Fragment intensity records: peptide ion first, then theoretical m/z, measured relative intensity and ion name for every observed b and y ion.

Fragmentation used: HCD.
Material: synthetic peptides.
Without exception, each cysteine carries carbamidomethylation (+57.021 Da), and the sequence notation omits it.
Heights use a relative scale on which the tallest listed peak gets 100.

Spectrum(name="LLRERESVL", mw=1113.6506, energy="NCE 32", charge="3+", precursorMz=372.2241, msms={132.10: (45, "y1"), 227.18: (3, "b2"), 334.71: (15, "b5^2"), 383.28: (3, "b3"), 399.24: (39, "b6^2"), 442.75: (100, "b7^2"), 444.75: (4, "y7^2"), 492.29: (6, "b8^2"), 501.29: (7, "y8^2"), 512.32: (2, "b4"), 884.49: (6, "b7")})

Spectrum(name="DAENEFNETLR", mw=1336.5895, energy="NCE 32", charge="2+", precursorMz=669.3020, msms={175.12: (17, "y1"), 187.07: (50, "b2"), 288.20: (10, "y2"), 316.11: (15, "b3"), 389.25: (25, "y3"), 430.16: (7, "b4"), 518.29: (20, "y4"), 559.20: (13, "b5"), 632.34: (59, "y5"), 779.40: (100, "y6"), 908.45: (47, "y7"), 1022.49: (70, "y8"), 1151.53: (18, "y9")})

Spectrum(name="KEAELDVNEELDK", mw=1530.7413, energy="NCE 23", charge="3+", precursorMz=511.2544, msms={147.11: (6, "y1"), 262.14: (10, "y2"), 286.16: (1, "b5^2"), 329.18: (2, "b3"), 343.67: (12, "b6^2"), 374.18: (11, "y6^2"), 375.22: (10, "y3"), 393.21: (4, "b7^2"), 423.71: (11, "y7^2"), 458.22: (21, "b4"), 481.23: (2, "y8^2"), 504.27: (16, "y4"), 514.75: (4, "b9^2"), 571.31: (16, "b5"), 633.31: (28, "y5"), 686.34: (100, "b6"), 693.33: (2, "b12^2"), 747.35: (69, "y6"), 785.40: (17, "b7"), 846.42: (10, "y7"), 899.45: (4, "b8"), 961.45: (4, "y8")})

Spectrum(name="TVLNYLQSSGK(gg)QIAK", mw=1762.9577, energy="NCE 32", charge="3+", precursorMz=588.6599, msms={147.11: (15, "y1"), 201.12: (81, "b2"), 218.15: (25, "y2"), 314.21: (6, "b3"), 331.23: (10, "y3"), 428.25: (5, "b4"), 459.29: (9, "y4"), 466.76: (4, "y8^2"), 530.79: (6, "y9^2"), 587.33: (11, "y10^2"), 591.31: (10, "b5"), 668.86: (16, "y11^2"), 701.43: (4, "y5"), 704.40: (4, "b6"), 717.37: (6, "b12^2"), 725.89: (9, "y12^2"), 758.45: (34, "y6"), 773.91: (9, "b13^2"), 782.43: (19, "y13^2"), 845.48: (35, "y7"), 932.52: (100, "y8"), 1060.57: (59, "y9"), 1173.66: (36, "y10"), 1336.72: (12, "y11")})

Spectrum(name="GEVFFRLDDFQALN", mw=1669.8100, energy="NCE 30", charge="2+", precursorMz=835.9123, msms={133.06: (80, "y1"), 187.07: (42, "b2"), 246.14: (62, "y2"), 286.14: (42, "b3"), 317.18: (19, "y3"), 433.21: (8, "b4"), 613.80: (26, "b10^2"), 677.82: (29, "b11^2"), 713.34: (65, "b12^2"), 736.38: (23, "b6"), 849.46: (10, "b7"), 964.49: (35, "b8"), 1079.52: (69, "b9"), 1226.58: (59, "b10"), 1354.64: (64, "b11"), 1385.68: (9, "y11"), 1425.68: (100, "b12")})

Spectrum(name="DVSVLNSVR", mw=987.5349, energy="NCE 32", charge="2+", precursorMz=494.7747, msms={175.12: (14, "y1"), 215.10: (20, "b2"), 274.19: (2, "y2"), 302.13: (8, "b3"), 361.22: (5, "y3"), 475.26: (23, "y4"), 588.35: (58, "y5"), 687.41: (20, "y6"), 774.45: (100, "y7")})

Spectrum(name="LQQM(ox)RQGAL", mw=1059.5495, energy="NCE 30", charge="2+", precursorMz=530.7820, msms={132.10: (25, "y1"), 203.14: (9, "y2"), 242.15: (60, "b2"), 401.21: (16, "b6^2"), 410.21: (16, "y7^2"), 429.72: (11, "b7^2"), 465.23: (49, "b8^2"), 474.24: (25, "y8^2"), 544.32: (18, "y5"), 691.36: (35, "y6"), 801.40: (15, "b6"), 819.41: (100, "y7"), 947.47: (11, "y8")})